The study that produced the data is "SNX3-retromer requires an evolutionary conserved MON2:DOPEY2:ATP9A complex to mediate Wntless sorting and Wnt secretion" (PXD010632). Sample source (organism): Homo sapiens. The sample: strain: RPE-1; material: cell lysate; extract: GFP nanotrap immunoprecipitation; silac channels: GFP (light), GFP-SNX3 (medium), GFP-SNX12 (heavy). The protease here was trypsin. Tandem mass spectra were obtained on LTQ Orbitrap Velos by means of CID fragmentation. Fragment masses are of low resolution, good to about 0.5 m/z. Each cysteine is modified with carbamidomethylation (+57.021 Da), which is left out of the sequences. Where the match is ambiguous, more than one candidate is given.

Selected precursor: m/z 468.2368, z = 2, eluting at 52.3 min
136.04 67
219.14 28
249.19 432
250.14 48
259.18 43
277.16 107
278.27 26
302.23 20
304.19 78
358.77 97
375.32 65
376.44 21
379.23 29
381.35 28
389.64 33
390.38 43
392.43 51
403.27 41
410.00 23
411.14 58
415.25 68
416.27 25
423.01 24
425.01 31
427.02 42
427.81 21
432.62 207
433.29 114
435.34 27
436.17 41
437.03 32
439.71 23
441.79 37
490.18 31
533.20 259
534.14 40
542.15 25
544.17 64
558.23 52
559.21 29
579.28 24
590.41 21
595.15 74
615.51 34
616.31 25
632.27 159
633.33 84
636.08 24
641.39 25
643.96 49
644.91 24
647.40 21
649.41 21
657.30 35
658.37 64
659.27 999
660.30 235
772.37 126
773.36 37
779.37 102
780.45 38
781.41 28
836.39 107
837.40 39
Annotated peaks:
659.27: y5
249.19: a2
660.30: y5 M+1
772.37: y6
277.16: b2
415.25: y3
259.18: b2-18
773.36: y6 M+1
416.27: y3 M+1
641.39: y5-18
302.23: y2
Potential peptides: {"YLDELM[+15.9949]K[+8.0142]": "99%"}
Chemical formula: C35[13C]6H66N6[15N]2O14S | Precursor error: +3.1 ppm | Share of listed intensity explained: 43% | Cleavages seen: 4 of 6 | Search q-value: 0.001 | Source protein: Ras GTPase-activating-like protein IQGAP1 (IQGAP1, P46940) | Neutral mass: 934.459 Da